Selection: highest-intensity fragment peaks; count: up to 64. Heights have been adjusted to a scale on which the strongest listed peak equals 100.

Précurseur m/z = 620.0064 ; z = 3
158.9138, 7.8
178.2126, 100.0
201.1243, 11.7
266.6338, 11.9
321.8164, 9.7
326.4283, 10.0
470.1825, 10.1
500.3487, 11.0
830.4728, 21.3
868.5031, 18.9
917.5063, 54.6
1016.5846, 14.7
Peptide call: K[GG]LTQEQVSDSQVLIR (strong)
Error: +1.0 ppm
Explained intensity: 36%
Bonds covered: 4 of 14
Residues whose order the peaks leave open: K1-Q6, D9-Q11, V12-R15
Fragment ions: y4 500.3487, y7 830.4728, y8 917.5063, y9 1016.5846

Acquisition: Sample from Homo sapiens. The sample: strain: HEK293T; material: cells; genotype: mysterin wild type overexpression; extract: K-ε-GG ubiquitin remnant peptide enrichment. Peptides were generated by digestion with trypsin. Instrument: Orbitrap Fusion Lumos, HCD.